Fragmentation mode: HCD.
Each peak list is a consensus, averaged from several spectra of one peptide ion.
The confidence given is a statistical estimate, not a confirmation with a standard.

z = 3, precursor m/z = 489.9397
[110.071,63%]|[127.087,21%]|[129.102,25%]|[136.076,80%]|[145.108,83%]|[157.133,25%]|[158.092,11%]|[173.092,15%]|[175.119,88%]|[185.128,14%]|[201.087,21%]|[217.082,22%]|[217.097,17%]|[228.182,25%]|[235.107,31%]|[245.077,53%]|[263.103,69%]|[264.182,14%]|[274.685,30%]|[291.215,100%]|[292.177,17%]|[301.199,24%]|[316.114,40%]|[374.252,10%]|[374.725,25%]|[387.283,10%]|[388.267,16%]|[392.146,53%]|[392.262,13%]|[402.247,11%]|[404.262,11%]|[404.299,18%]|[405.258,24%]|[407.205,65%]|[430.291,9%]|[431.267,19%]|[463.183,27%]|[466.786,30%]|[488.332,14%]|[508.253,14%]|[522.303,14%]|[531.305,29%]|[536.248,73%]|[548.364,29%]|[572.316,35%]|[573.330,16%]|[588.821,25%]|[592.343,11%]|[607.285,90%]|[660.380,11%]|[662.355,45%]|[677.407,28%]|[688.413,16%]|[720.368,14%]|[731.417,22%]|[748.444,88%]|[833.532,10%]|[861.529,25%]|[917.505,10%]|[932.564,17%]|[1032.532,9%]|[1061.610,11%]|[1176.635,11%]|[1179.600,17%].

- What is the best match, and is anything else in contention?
  [iTRAQ4plex]-FDEAIAETK[iTRAQ4plex]R (prob. 99%)

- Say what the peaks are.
  intact tag	145.11
int AI-CO	157.13
y1-NH3	158.09
int EA-CO	173.09
y1	175.12
int AI	185.13
int EA	201.09
int DE-CO	217.08
int DE	245.08
a1	264.18
y3^2	274.69
b1	292.18
int DEA	316.11
int TK[iTRAQ4plex]	374.25
y5^2	374.73
b2	407.21
y2-NH3	430.29
y6^2	431.27
y7^2	466.79
a3	508.25
y8-H2O^2	522.30
y8^2	531.31
b3	536.25
y3	548.36
y9^2	588.82
b4	607.29
y4-NH3	660.38
y4	677.41
b5	720.37
y5-NH3	731.42
y5	748.44
y6	861.53
y7	932.56
y8	1061.61
y9	1176.64